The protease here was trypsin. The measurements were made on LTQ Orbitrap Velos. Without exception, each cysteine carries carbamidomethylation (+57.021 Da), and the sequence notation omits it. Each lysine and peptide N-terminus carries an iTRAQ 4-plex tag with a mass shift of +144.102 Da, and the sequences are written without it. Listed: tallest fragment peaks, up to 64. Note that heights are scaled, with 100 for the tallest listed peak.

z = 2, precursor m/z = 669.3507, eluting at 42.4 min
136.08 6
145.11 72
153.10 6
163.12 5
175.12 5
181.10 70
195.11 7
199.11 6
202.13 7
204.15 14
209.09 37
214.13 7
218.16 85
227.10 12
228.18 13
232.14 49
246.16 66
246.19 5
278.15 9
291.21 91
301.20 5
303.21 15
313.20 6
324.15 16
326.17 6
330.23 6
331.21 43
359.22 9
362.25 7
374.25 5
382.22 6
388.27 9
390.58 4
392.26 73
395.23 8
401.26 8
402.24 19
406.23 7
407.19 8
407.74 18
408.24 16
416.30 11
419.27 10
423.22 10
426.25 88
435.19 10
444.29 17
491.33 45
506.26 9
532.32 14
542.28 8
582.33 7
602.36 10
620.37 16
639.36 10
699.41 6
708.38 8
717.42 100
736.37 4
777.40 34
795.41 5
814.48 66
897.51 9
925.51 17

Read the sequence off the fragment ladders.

The precursor at m/z 669.3507 with charge 2+ has a neutral mass of 1336.687 Da.

y series read C-terminus first; origin at water plus a proton (19.018):
y1 291.21: +272.19 = K(+144.10)
y2 392.26: +101.05 = T
y3 491.33: +99.07 = V
y4 620.37: +129.04 = E
y5 717.42: +97.05 = P
y6 814.48: +97.06 = P
How far from the last y ion to MH+? 523.21 = an unresolved gap

That gives [gap 523.21]PPEVTK; these steps do not settle the rest.

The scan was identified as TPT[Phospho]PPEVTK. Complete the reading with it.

523.21: [iTRAQ4plex]-TPT[Phospho], 523.217 by calculation
The whole peptide comes to 1336.688 Da, against 1336.687 measured.

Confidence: high, 99%
Peaks accounted for: 717.42 y5, 291.21 y1, 426.25 b3-H3PO4, 218.16 a1, 392.26 y2, 145.11 tag ion, 814.48 y6, 246.16 b1, 491.33 y3, 209.09 internal PE-H2O, 407.74 y6²⁺, 324.15 internal PPE, 620.37 y4, 227.10 internal PE, 423.22 internal PPEV, 602.36 y4-H2O, 359.22 y5²⁺, 897.51 y7-H3PO4, 195.11 internal PP, 326.17 internal PEV, 699.41 y5-H2O, 199.11 internal PE-CO, 374.25 y2-H2O